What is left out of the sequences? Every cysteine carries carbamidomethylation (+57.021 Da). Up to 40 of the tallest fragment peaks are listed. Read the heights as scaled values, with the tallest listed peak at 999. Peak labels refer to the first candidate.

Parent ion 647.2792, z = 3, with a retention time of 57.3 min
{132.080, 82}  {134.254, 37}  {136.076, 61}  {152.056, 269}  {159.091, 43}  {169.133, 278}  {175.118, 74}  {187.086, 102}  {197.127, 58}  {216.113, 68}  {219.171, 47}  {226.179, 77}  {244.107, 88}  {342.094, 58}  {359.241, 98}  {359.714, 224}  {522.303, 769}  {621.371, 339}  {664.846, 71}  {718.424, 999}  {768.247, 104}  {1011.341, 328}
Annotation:
| m/z | ion |
|---|---|
| 175.118 | y1 |
| 359.241 | y3 |
| 522.303 | y4 |
| 621.371 | y5 |
| 718.424 | y6 |
| 359.714 | y6^2+ |
| 244.107 | b2 |
| 1011.341 | b9-H3PO4 |
| 216.113 | a2 |
| 169.133 | int(PV-CO) |
| 197.127 | int(PV) |
| 136.076 | imm. Y |
| 159.091 | imm. W |
Candidate peptides: {"GWDS(+79.97)SHEDDLPVYLAR": "50%", "GWDSS(+79.97)HEDDLPVYLAR": "40%"}
The peaks do not settle the modification site.
Protein: Isoform LCRMP-4 of Dihydropyrimidinase-related protein 3 (DPYSL3, Q14195-2) | Protein's organism: Homo sapiens | Measured neutral mass: 1938.816 Da

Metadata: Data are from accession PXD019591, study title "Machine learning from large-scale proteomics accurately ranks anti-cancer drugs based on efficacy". The specimen is from Homo sapiens. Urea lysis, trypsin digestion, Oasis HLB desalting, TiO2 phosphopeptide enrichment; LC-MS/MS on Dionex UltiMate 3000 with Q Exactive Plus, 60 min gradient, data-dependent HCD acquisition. Experimental condition: material: cancer cell line. The peptides result from digestion with trypsin. Data acquired on Q Exactive Plus.